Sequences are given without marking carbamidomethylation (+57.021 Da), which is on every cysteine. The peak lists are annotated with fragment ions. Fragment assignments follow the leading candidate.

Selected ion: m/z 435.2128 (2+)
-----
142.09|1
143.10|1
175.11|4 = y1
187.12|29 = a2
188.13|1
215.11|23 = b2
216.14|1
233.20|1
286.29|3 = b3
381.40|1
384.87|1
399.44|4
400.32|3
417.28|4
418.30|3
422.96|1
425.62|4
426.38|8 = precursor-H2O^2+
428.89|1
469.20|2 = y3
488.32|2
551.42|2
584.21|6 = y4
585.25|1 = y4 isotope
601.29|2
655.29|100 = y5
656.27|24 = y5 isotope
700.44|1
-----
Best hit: TIADMYR
Confidence in the match: 99%
PTMs: none; Monoisotopic mass: 868.4113 Da; Intensity explained: 85%; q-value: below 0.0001; Order taken from the database: T1-I2, M5-Y6

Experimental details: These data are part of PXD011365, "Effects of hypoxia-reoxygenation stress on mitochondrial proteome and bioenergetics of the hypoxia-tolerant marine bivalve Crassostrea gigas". The analysed material came from Magallana gigas. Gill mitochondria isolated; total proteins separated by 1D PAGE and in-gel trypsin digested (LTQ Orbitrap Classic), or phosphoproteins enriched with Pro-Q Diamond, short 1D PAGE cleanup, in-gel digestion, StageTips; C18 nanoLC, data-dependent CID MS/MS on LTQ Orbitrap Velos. Sample details: material: gill mitochondria; extract: phosphoprotein-enriched mitochondrial proteins. Digested with trypsin. Fragment tolerance: 0.5 m/z.